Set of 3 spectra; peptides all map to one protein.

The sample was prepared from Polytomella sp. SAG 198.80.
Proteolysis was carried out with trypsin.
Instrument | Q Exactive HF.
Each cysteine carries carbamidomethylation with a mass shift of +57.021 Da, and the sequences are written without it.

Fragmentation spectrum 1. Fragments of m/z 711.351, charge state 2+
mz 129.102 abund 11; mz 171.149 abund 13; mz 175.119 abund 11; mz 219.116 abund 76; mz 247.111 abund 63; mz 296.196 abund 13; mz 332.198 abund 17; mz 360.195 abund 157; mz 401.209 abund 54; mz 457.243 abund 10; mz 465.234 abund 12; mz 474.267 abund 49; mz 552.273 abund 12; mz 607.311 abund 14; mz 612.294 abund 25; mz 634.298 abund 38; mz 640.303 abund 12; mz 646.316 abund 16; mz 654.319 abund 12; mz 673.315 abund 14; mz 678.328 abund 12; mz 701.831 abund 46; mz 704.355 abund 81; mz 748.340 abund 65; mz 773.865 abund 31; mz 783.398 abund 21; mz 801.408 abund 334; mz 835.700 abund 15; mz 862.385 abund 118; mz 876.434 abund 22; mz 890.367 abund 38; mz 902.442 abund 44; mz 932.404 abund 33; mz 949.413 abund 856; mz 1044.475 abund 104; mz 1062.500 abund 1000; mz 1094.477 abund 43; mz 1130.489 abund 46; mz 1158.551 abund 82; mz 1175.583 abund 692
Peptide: M(+15.99)VIISNNCPTTR (secure)
Labelled peaks: 175.119 = y1 +R; 474.267 = y4 +PTT; 634.298 = y5 +C; 748.340 = y6 +N; 862.385 = y7 +N; 949.413 = y8 +S; 1062.500 = y9 +I; 1175.583 = y10 +I; 247.111 = b2 +M(+15.99)V; 360.195 = b3 +I; 457.243 = y4-NH3; 1158.551 = y10-NH3; 296.196 = b3-CH4SO; 219.116 = a2; 332.198 = a3

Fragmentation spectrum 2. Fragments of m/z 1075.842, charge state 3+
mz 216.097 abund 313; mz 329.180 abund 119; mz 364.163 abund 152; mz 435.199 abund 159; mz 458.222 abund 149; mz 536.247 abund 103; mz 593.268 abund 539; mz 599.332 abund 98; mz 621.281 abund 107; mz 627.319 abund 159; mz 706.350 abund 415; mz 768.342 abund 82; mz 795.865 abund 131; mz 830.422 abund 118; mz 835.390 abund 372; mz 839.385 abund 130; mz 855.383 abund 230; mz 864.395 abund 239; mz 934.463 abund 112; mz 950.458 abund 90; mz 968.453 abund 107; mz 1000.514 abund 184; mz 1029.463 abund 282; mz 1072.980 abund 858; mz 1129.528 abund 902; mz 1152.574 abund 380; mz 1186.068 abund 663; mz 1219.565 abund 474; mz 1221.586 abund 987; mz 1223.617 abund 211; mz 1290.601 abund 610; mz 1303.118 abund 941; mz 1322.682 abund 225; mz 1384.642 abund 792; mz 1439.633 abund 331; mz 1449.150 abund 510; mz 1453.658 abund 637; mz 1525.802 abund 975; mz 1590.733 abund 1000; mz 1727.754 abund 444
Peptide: SQIEYYALLSGSSVHHYAGNNVELGTACGK (secure)
Labelled peaks: 364.163 = y3 +CGK; 435.199 = y4 +A; 536.247 = y5 +T; 593.268 = y6 +G; 706.350 = y7 +L; 835.390 = y8 +E; 934.463 = y9 +V; 1219.565 = y12 +GNN; 1290.601 = y13 +A; 1453.658 = y14 +Y; 1590.733 = y15 +H; 795.865 = y15++; 864.395 = y16++ +H; 1029.463 = y20++; 1072.980 = y21++ +S; 1129.528 = y22++ +L; 1186.068 = y23++ +L; 1221.586 = y24++ +A; 1303.118 = y25++ +Y; 1384.642 = y26++ +Y; 216.097 = b2 +SQ; 329.180 = b3 +I; 458.222 = b4 +E; 621.281 = b5 +Y; 855.383 = b7 +YA; 950.458 = b8-H2O

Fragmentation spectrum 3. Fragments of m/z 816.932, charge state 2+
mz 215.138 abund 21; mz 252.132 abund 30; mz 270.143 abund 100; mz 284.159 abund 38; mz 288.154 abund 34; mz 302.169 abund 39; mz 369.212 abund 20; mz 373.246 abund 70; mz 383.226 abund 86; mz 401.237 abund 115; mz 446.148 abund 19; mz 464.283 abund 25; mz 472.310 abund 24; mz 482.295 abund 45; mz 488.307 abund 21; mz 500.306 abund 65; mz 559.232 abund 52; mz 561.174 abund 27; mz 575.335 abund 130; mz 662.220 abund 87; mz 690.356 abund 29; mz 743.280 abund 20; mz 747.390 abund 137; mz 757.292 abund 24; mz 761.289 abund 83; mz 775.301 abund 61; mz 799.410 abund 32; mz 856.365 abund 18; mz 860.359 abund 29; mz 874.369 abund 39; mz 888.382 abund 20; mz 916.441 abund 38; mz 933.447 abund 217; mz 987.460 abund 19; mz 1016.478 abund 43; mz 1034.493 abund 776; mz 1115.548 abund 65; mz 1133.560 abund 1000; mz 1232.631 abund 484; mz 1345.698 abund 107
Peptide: VSTLVVTDAGDSDILK (secure)
Labelled peaks: 488.307 = y4; 575.335 = y5 +S; 690.356 = y6 +D; 747.390 = y7 +G; 933.447 = y9 +DA; 1034.493 = y10 +T; 1133.560 = y11 +V; 1232.631 = y12 +V; 1345.698 = y13 +L; 288.154 = b3 +VST; 401.237 = b4 +L; 500.306 = b5 +V; 1016.478 = y10-H2O; 1115.548 = y11-H2O; 270.143 = b3-H2O; 383.226 = b4-H2O; 482.295 = b5-H2O; 472.310 = a5; 215.138 = internal TL; 284.159 = internal STL-H2O; 302.169 = internal STL

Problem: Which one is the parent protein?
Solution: Ribosomal protein eL8/eL30/eS12/Gadd45 domain-containing protein (PPAR00522_LOCUS7773, A0A7S0YE62, Polytomella parva).

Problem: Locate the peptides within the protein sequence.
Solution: MVIISNNCPTTR (45-56), SQIEYYALLSGSSVHHYAGNNVELGTACGK (58-87), VSTLVVTDAGDSDILK (91-106).

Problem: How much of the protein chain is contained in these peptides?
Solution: Together they cover 58 out of 109 residues (53%).